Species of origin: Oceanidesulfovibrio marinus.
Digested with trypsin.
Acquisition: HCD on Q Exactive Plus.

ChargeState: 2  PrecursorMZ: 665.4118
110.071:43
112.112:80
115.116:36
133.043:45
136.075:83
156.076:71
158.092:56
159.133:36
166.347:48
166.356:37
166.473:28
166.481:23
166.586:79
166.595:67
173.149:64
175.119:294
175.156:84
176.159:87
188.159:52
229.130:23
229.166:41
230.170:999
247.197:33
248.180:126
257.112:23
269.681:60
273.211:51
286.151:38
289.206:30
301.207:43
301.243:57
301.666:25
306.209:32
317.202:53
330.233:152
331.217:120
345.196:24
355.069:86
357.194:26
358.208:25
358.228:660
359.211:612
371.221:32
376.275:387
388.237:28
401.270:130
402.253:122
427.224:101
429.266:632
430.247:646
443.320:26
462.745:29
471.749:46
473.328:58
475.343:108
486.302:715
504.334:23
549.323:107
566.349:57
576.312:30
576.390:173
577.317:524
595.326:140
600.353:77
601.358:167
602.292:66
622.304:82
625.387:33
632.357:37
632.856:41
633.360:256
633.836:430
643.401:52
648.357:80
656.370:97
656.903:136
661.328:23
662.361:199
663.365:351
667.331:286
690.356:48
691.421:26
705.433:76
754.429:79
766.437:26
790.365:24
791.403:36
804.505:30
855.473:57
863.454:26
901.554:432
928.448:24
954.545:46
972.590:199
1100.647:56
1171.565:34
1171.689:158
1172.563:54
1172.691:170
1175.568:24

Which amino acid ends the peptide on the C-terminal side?
K, that is, lysine.

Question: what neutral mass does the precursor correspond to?
1328.809 Da. Working: subtract the proton mass 1.00728 from the m/z, then multiply by 2.

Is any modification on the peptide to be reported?
Yes. The peptide carries the following: a TMT 6/10/11-plex tag on the N-terminus and a TMT 6/10/11-plex tag on K8.

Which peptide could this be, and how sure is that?
(tmt)-QAPVETVK(tmt) (secure, 99%)

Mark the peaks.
{"y1+": 376.275, "y2+": 475.343, "y3+": 576.390, "y4+": 705.433, "y5+": 804.505, "y6+": 901.554, "y7+": 972.590, "b1+": 358.228, "b2+": 429.266, "b4+": 625.387, "b5+": 754.429, "b6+": 855.473, "b7+": 954.545, "a1+": 330.233, "a2+": 401.270, "precursor-NH3++": 656.903, "tag ion": 230.170}

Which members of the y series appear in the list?
y1, y2, y3, y4, y5, y6 and y7.

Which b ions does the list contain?
b1, b2, b4, b5, b6 and b7.